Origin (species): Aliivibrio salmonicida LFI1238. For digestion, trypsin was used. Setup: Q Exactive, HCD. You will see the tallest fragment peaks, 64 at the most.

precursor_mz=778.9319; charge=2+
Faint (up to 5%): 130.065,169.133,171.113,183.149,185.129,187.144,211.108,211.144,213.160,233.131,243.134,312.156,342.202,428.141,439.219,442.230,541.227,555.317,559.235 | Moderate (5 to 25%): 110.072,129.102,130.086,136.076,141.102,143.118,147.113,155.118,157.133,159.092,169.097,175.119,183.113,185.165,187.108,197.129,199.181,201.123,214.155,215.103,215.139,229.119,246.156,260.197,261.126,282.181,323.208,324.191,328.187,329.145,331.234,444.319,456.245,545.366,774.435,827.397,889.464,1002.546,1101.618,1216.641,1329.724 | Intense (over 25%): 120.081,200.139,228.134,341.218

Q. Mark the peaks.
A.
m/z 129.102: y1-H2O
m/z 130.086: y1-NH3
m/z 147.113: y1
m/z 157.133: int IA-CO
m/z 185.129: int IA
m/z 185.165: int VL-CO
m/z 187.108: int DV-CO
m/z 187.144: int TI-CO
m/z 197.129: int TI-H2O
m/z 200.139: a2
m/z 201.123: int LD-CO
m/z 211.108: b2-NH3
m/z 213.160: int VL
m/z 215.103: int DV
m/z 215.139: int TI
m/z 228.134: b2
m/z 229.119: int LD
m/z 260.197: y2
m/z 323.208: b3-H2O
m/z 324.191: b3-NH3
m/z 328.187: int LDV
m/z 331.234: y3
m/z 341.218: b3
m/z 342.202: int LLD
m/z 439.219: b4-NH3
m/z 442.230: int VLDN
m/z 444.319: y4
m/z 456.245: b4
m/z 545.366: y5
m/z 555.317: b5
m/z 774.435: y7
m/z 889.464: y8
m/z 1002.546: y9
m/z 1101.618: y10
m/z 1216.641: y11
m/z 1329.724: y12

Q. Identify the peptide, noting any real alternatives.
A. NLLDVLDNDTIALK
Confidence in the match: 0.99
Other possibilities: nothing close

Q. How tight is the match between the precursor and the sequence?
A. The m/z should be 778.9301 in theory, so the error is +2.3 ppm.

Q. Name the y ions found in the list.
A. y1, y2, y3, y4, y5, y7, y8, y9, y10, y11 and y12.

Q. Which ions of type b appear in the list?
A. b2, b3, b4 and b5.